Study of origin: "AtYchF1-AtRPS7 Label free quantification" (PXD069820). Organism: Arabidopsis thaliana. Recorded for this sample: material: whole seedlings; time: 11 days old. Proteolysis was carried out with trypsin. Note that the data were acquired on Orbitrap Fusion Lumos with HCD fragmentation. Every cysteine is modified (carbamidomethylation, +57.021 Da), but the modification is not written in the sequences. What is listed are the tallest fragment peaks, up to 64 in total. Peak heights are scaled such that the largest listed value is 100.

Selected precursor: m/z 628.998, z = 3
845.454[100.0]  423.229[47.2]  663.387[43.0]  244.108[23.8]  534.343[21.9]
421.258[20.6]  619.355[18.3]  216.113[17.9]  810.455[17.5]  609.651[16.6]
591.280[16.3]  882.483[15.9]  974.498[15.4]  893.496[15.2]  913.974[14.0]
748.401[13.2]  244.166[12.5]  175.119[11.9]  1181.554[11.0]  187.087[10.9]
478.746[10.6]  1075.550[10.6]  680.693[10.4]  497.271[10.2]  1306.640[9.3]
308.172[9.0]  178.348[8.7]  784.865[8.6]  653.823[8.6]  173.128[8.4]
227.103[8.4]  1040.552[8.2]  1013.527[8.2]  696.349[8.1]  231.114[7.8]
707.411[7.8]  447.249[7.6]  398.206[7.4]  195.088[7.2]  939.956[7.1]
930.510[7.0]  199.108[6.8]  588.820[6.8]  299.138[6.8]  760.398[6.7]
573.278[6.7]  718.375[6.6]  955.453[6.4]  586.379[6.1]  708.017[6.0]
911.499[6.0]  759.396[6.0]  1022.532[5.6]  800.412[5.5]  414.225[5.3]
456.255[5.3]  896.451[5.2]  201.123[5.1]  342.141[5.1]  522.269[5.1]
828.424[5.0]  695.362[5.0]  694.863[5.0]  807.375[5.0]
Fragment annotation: y1 175.119, b2 195.088, internal-EP-CO 199.108, internal-EP 227.103, b3 308.172, y7-H2O++ 414.225, b4 421.258, y7++ 423.229, b8-H2O++ 447.249, b8++ 456.255, y8-H2O++ 478.746, b5 534.343, y5 619.355, b6 663.387, y6 748.401, b7 810.455, y7-NH3 828.424, y7 845.454, b8-H2O 893.496, b8 911.499, y8 974.498, b9-H2O 1022.532, b9 1040.552, y9 1075.550
Proposed peptide: HGIIIEFTEPETNTKR
Confidence in the match: secure
Elemental formula: C83H133N23O27 | Calculated mass: 1883.9741 Da | Explained intensity: 54% | Backbone bonds with an ion: 11 of 15 | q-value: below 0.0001 | Source protein: Uncharacterized protein At2g38710 (At2g38710, Q9ZVJ2) | Protein's organism: Arabidopsis thaliana | Precursor neutral mass: 1883.972 Da | Order taken from the database: H1-G2, T12-K15
Another precursor seems to contribute: VPSNVPLPEDDAEQLHK, charge 3, m/z 629.99; its peaks: b4 398.206, b5 497.271, b7 707.411, y8 955.453, y10 1181.554